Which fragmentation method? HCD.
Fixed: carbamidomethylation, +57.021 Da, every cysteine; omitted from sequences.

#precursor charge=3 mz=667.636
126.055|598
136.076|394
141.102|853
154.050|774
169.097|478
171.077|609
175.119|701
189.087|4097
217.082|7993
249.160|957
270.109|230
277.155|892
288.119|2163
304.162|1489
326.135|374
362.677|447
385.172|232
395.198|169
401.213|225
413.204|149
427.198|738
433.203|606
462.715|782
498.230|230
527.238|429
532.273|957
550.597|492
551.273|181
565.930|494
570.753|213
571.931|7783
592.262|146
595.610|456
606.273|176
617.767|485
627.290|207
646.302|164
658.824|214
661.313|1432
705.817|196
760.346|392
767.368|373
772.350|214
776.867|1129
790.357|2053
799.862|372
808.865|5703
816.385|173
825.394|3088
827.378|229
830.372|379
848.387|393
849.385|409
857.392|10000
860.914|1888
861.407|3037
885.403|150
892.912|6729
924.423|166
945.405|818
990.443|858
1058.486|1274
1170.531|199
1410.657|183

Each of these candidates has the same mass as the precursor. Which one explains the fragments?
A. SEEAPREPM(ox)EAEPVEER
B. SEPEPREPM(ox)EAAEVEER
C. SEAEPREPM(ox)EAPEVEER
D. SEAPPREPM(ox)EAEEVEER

The peptide is SEAPPREPM(ox)EAEEVEER (D).

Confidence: 0.99
Explained peaks:
141.10  int. AP-CO
169.10  int. AP
175.12  y1
189.09  a2
217.08  b2
270.11  b3-H2O
288.12  b3
304.16  y2
385.17  b4
433.20  y3
532.27  y4
570.75  b10(2+)
571.93  y14(3+)
595.61  y15(3+)
606.27  b11(2+)
617.77  y10(2+)
627.29  int. PREPM(ox)
646.30  prec-CH4SO(3+)
661.31  y5
760.35  y12(2+)
767.37  b7
772.35  y6-H2O
776.87  y13-CH4SO(2+)
790.36  y6
799.86  y13-H2O(2+)
808.87  y13(2+)
825.39  y14-CH4SO(2+)
848.39  y14-H2O(2+)
857.39  y14(2+)
860.91  y15-CH4SO(2+)
892.91  y15(2+)
990.44  y8
1170.53  y10-CH4SO